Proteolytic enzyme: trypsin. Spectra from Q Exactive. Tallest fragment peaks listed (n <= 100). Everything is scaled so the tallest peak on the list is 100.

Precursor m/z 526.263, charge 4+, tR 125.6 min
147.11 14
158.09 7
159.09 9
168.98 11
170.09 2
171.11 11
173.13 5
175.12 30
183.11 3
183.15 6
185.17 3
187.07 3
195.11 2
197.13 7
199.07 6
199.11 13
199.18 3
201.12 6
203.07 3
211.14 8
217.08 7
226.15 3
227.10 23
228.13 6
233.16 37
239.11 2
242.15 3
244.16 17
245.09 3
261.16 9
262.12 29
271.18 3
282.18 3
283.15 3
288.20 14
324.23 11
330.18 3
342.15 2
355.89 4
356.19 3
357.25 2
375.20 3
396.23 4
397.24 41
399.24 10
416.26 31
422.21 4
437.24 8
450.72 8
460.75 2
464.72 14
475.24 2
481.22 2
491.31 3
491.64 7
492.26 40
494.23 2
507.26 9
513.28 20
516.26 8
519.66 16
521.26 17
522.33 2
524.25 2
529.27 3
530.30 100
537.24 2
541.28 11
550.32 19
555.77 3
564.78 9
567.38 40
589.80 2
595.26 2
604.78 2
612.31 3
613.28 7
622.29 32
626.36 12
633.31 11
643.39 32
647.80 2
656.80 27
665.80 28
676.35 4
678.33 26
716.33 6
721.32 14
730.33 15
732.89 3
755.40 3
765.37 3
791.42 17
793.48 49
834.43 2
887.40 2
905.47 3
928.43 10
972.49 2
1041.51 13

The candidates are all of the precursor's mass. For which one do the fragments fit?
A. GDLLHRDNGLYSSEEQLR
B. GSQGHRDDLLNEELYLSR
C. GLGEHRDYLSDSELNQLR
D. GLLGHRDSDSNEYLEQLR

Option C, GLGEHRDYLSDSELNQLR.

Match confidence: secure
Fragment assignments: 158.09 is y1-NH3+, 171.11 is b2+, 173.13 is internal-LS-CO, 175.12 is y1+, 183.11 is internal-LS-H2O, 187.07 is internal-GE, 199.07 is internal-SE-H2O, 201.12 is internal-LS, 203.07 is internal-SD, 217.08 is internal-SE, 228.13 is b3+, 242.15 is internal-QL, 271.18 is y2-NH3+, 288.20 is y2+, 356.19 is internal-LNQ, 399.24 is y3-NH3+, 416.26 is y3+, 464.72 is b8++, 494.23 is b5+, 513.28 is y4-NH3+, 521.26 is b9++, 530.30 is y4+, 555.77 is b10-H2O++, 613.28 is b11-H2O++, 622.29 is b11++, 626.36 is y5-NH3+, 633.31 is b6-NH3+, 643.39 is y5+, 656.80 is b12-H2O++, 665.80 is b12++, 721.32 is b13-H2O++, 730.33 is b13++, 755.40 is y6-NH3+, 765.37 is b7+, 928.43 is b8+, 1041.51 is b9+